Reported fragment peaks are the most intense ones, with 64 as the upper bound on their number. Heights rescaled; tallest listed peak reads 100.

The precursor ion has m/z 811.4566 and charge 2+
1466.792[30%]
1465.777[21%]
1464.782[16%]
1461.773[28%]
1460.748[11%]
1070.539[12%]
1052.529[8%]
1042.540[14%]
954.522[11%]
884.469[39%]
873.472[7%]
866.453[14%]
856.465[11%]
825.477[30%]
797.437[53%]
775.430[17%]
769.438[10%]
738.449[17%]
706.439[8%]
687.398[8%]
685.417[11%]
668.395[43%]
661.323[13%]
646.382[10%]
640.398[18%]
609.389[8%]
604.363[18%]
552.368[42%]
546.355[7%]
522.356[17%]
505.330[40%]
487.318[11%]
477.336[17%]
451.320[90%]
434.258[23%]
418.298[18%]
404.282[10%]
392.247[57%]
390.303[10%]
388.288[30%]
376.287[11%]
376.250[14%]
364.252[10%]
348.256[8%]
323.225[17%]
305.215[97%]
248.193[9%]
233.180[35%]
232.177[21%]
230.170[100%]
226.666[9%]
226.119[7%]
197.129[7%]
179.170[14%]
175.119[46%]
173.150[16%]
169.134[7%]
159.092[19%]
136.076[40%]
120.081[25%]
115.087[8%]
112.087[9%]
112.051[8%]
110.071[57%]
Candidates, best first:
  [TMTpro]-SLYESWTK[TMTpro] (prob. 0.99)
Modifications: a TMTpro tag on the N-terminus and a TMTpro tag on K8 | Molecular formula: C63[13C]14H118N12[15N]4O21 | Precursor error: -1.4 ppm | Bonds covered: 7 of 7 | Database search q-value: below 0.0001 | Observed mass: 1620.899 Da
Assigned peaks: y1 at 451.320, y2 at 552.368, y3 at 738.449, y4 at 825.477, y5 at 954.522, b1 at 392.247, b2 at 505.330, b3 at 668.395, b4 at 797.437, b5 at 884.469, b6 at 1070.539, b2-H2O at 487.318, b5-H2O at 866.453, b6-H2O at 1052.529, a1 at 364.252, a2 at 477.336, a3 at 640.398, a4 at 769.438, Y immonium at 136.076, W immonium at 159.092, cleaved tag at 305.215

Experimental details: Source organism: Homo sapiens. Recorded for this sample: strain: LNCaP; material: nuclear lysate. Proteolytic enzyme: trypsin. Mass spectrometer Orbitrap Exploris 480, fragmentation HCD.